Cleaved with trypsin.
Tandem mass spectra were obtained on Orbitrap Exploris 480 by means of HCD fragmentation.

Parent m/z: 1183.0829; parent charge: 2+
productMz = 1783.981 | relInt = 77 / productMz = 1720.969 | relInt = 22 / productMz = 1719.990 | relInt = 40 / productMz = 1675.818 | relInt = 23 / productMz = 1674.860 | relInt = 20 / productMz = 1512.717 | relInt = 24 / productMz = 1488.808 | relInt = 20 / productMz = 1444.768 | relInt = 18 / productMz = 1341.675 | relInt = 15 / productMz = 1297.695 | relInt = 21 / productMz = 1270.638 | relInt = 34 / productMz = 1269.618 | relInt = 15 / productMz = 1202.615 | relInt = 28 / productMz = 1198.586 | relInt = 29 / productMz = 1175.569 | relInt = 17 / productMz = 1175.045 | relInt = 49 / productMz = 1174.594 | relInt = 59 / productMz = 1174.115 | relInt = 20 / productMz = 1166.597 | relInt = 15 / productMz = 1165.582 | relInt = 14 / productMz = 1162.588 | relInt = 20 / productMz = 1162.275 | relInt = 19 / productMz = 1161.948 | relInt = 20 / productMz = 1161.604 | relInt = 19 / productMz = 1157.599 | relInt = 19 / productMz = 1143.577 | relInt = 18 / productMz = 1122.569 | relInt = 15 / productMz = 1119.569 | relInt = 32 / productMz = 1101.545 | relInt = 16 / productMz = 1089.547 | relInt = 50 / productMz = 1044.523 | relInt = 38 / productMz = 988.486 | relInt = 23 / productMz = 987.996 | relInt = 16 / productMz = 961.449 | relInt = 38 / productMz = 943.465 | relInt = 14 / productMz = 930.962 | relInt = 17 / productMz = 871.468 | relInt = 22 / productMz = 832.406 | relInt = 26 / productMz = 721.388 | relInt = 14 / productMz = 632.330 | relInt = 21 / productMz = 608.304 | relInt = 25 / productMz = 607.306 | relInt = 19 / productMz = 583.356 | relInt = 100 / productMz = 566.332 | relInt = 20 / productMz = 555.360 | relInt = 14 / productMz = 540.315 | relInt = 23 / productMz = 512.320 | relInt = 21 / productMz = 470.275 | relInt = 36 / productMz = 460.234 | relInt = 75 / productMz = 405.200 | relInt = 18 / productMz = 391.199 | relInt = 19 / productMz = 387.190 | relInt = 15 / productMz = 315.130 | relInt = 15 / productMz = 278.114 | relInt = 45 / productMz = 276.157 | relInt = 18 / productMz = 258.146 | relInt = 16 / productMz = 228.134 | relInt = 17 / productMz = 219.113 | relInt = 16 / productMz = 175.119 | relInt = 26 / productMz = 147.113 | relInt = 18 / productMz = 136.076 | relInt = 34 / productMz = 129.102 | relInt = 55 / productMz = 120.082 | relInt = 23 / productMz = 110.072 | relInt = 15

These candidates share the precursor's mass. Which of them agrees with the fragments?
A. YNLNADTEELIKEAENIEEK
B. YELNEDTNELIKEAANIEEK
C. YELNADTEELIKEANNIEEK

Pick A, YNLNADTEELIKEAENIEEK.

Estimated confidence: 99%
Peak assignments: 129.102 -> y1-H2O, 1089.547 -> y9, 278.114 -> b2, 961.449 -> y8, 1044.523 -> y18²⁺, 136.076 -> imm Y, 832.406 -> y7, 632.330 -> y5, 1297.695 -> y11-H2O, 1674.860 -> y14, 391.199 -> b3, 147.113 -> y1, 405.200 -> y3, 1444.768 -> y12, 276.157 -> y2, 930.962 -> y16²⁺, 258.146 -> y2-H2O, 1101.545 -> y19²⁺, 987.996 -> y17²⁺, 315.130 -> internal AEN, 387.190 -> y3-H2O